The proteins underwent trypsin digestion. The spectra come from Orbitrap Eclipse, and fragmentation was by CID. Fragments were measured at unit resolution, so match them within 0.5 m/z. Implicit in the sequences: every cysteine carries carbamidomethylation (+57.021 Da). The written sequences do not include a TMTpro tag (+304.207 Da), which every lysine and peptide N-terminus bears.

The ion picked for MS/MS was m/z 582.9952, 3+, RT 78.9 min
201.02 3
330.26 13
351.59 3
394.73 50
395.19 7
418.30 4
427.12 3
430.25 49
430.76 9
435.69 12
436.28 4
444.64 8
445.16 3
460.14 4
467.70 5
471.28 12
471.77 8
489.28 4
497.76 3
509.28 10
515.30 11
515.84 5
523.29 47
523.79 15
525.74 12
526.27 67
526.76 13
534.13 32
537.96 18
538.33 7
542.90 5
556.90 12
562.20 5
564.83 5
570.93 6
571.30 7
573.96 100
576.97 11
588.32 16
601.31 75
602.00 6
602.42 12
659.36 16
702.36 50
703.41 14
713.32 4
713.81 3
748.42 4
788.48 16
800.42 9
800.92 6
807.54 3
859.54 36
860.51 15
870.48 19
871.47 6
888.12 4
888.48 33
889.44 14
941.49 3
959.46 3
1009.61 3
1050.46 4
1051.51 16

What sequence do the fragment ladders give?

The uncharged mass of the precursor at m/z 582.9952 (3+) is 1745.964 Da.

Beginning at water plus a proton (19.018), read the y ions from the C-terminus:
y? 601.31: +582.29 = a gap of unknown composition
y? 702.36: +101.05 = T
y? 888.48: +186.12 = W
y? 959.46: +70.98 = A
End of the y ladder to MH+: 787.51 = a gap of unknown composition

b ladder, read from the N-terminal end, beginning with a proton (1.007):
b1 418.30: +417.29 = L/I with the terminal +304.21
b2 489.28: +70.98 = A
b3 588.32: +99.04 = V
b4 659.36: +71.04 = A
b5 788.48: +129.12 = E
b6 859.54: +71.06 = A

That gives LAVAEAWT<582.29>; these steps do not settle the rest. L = Leu or Ile.

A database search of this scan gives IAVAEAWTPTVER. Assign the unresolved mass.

- PTVER: calculated 582.313, observed 582.29
Whole peptide: calculated 1745.964 Da, measured 1745.964.

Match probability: 99%
What each peak is: {"b_8++": 573.96, "y_5+": 601.31, "b_5++": 394.73, "y_6+": 702.36, "b_6++": 430.25, "b_7++": 523.29, "b_6+": 859.54, "y_7+": 888.48, "y_7-H2O+": 870.48, "b_3+": 588.32, "b_4+": 659.36, "b_5+": 788.48, "b_6+ M+1": 860.51, "y_7+ M+1": 889.44, "y_6+ M+1": 703.41, "b_4++": 330.26, "b_2-H2O+ or y_8-H2O++": 471.28, "y_7-H2O++": 435.69, "precursor-H2O+++": 576.97, "y_7++": 444.64, "y_7-H2O+ M+1": 871.47, "b_8-H2O++": 564.83, "b_2+": 489.28, "b_1+": 418.30, "y_8+": 959.46, "y_8-H2O+": 941.49, "y_6++": 351.59}